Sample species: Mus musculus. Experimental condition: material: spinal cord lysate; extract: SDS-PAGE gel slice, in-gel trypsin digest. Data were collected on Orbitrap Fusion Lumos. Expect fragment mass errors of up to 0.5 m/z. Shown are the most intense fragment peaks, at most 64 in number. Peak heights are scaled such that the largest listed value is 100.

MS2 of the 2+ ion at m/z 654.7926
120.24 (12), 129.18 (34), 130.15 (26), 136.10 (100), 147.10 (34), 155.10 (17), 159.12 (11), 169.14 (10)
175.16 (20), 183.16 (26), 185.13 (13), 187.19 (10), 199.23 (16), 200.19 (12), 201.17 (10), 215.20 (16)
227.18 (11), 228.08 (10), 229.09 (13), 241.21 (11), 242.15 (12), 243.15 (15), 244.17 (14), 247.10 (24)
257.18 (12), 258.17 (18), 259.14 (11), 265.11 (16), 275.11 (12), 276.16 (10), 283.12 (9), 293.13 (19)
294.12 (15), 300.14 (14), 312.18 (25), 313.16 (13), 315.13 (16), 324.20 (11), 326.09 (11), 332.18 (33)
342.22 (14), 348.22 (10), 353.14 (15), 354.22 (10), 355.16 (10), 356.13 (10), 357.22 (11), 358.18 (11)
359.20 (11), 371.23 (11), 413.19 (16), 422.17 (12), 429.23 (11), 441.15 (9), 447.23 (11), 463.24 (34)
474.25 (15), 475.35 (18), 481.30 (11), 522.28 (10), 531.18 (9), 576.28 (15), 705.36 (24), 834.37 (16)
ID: (-17.03)-QAEYEELMGQK, confident
PTMs: ammonia loss on the N-terminus | Share of listed intensity explained: 42% | From protein: GRIP1-associated protein 1 (Gripap1, Q8VD04) | Position in protein: 339-349 | Protein's organism: Mus musculus
Fragment matches:
129.18	y1-H2O
136.10	imm(Y)
147.10	y1
155.10	a2
183.16	b2
257.18	y2-H2O
258.17	y2-NH3
275.11	y2
312.18	b3
315.13	y3-NH3
332.18	y3
353.14	y6 2+
447.23	a4
463.24	y4
576.28	y5
705.36	y6
834.37	y7